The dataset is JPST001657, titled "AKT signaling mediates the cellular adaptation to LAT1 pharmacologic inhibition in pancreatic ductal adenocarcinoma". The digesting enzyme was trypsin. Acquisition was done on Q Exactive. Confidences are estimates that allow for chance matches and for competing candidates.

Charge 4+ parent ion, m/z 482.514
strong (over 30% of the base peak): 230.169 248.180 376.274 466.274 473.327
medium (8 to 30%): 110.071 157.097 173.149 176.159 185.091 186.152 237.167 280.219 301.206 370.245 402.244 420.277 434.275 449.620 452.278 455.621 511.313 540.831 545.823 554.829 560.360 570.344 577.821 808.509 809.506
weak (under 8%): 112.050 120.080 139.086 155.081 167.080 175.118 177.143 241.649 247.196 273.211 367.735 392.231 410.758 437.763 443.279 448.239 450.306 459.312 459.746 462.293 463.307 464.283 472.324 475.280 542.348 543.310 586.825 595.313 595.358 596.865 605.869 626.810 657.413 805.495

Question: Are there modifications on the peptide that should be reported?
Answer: Yes, list a TMT 6/10/11-plex tag on the N-terminus, a TMT 6/10/11-plex tag on K1, oxidation on M2, phosphorylation on S3 and a TMT 6/10/11-plex tag on K11.

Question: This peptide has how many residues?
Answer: 11 amino acid residues.

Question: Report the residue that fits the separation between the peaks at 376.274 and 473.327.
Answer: The difference is 97.053, which corresponds to proline (P), residue mass 97.053.

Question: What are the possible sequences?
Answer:
#1 (tmt)-K(tmt)M(ox)S(ph)QPGSPSPK(tmt), highly likely
#2 (tmt)-K(tmt)M(ox)SQPGS(ph)PSPK(tmt), less likely
These differ only in where the modification sits.

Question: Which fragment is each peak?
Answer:
  376.274 y1
  473.327 y2
  237.167 y2^2
  560.360 y3
  657.413 y4
  367.735 b2^2
  542.348 y3-18
  392.231 y6-18^2
  402.244 b3-98^2
  466.274 b4-98^2
  543.310 b6-98^2
  586.825 b7-98^2
  626.810 b7-18^2
  230.169 tag ion

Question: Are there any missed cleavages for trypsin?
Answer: Yes: after K1 (1 in all).